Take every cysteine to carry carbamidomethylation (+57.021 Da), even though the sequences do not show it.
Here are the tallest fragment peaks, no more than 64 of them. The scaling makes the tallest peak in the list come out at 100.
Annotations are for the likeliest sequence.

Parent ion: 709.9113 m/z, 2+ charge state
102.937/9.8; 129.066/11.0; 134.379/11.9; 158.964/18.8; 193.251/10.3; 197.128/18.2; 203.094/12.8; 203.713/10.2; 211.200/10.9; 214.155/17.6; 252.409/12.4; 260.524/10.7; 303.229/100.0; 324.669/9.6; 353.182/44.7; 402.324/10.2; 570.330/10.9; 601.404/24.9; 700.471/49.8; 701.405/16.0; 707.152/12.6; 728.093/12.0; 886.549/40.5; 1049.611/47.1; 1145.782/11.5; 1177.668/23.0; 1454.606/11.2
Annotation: {"a2": 214.155, "b3-NH3": 353.182, "y5": 601.404, "y6": 700.471, "y7": 886.549, "y8": 1049.611, "y9": 1177.668}
Peptide call: QLQYWVLLLSR (prob. 99%)
Mods: none | Molecular formula: C68H107N17O16 | Monoisotopic mass: 1417.8082 Da | Precursor error: -0.1 ppm | Share of listed intensity explained: 43% | Bonds covered: 5 of 10 | Protein match: Sll1830 protein (sll1830, P73120) | Residues: 122-132 | Species: Synechocystis sp. | Residues whose order the peaks leave open: Q1-L2, L7-R11

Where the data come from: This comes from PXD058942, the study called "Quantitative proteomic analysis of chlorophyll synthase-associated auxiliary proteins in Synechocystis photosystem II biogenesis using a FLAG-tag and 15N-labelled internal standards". Species sampled: Synechocystis sp. PCC 6803. The sample: strain: FLAG-ChlG/ΔchlG/ΔhliC; genotype: FLAG-tagged ChlG, chlG deletion, hliC knockout; material: thylakoid membranes; treatment: high light (300 µmol photons m-2 s-1); time: 2 h high light; medium: BG11; extract: anti-FLAG pulldown of FLAG-ChlG complexes. The protein sample was treated with trypsin for digestion. Data acquired on Q Exactive HF.